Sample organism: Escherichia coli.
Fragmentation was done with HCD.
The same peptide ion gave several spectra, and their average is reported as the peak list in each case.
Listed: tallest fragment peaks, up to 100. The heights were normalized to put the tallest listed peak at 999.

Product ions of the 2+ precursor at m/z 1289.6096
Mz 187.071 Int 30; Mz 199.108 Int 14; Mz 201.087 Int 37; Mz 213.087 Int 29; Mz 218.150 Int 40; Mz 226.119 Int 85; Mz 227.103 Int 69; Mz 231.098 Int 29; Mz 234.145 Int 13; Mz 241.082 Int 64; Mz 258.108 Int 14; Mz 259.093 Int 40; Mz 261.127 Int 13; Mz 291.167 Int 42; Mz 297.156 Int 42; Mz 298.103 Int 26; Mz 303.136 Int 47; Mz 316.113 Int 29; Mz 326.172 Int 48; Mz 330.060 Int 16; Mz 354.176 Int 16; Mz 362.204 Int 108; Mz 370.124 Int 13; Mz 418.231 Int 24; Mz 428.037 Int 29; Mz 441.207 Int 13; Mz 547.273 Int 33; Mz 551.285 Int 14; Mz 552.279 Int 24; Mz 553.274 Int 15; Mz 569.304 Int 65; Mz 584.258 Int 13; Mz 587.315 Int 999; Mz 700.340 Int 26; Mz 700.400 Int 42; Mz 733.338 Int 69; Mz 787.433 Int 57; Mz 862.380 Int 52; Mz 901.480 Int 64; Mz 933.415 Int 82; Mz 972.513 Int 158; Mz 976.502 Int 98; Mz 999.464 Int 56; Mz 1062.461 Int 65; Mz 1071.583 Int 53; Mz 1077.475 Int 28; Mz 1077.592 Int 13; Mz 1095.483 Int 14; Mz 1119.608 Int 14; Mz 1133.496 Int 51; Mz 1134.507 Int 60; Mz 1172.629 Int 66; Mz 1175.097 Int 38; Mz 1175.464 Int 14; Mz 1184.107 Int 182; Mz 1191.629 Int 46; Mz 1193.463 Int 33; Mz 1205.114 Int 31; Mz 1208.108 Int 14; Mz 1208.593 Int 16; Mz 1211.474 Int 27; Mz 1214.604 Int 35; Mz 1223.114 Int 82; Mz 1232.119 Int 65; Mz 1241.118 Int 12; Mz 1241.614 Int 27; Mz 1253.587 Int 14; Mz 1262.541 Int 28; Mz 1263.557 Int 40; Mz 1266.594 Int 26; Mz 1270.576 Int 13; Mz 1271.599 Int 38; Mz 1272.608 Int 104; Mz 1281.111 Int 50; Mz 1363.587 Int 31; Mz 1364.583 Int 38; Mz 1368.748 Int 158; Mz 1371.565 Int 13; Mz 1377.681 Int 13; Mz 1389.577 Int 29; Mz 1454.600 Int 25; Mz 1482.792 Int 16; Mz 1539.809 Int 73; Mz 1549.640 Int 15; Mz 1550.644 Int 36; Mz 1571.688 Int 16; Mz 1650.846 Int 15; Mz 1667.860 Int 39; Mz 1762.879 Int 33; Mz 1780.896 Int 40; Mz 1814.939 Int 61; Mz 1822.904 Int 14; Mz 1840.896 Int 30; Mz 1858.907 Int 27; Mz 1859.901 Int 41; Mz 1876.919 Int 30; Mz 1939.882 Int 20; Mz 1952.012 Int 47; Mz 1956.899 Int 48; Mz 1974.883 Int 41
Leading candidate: MS[Phospho]QTVHFQGNPVTVANSIPQAGSK
Est. probability: 65%
Could also be: MSQT[Phospho]VHFQGNPVTVANSIPQAGSK [30%]
Same sequence; the site is what is uncertain.
Protein: Thiol peroxidase (tpx, P0A862)
Location: 1-24
Fragment assignments (best match): internal-PQ at 226.119; y_2 at 234.145; y_3 at 291.167; internal-PQA at 297.156; internal-PQAG at 354.176; y_4 at 362.204; internal-PQAGS at 441.207; y_6-H2O at 569.304; y_6 at 587.315; y_7 at 700.400; y_8 at 787.433; y_9 at 901.480; y_10 at 972.513; y_19^2 at 976.502; y_11 at 1071.583; y_12 at 1172.629; y_23-H3PO4^2 at 1175.097; y_14 at 1368.748; b_12-NH3 at 1389.577; y_15 at 1482.792; y_16 at 1539.809; y_17-NH3 at 1650.846; y_17 at 1667.860; y_18 at 1814.939; y_19 at 1952.012; b_18-NH3 at 1974.883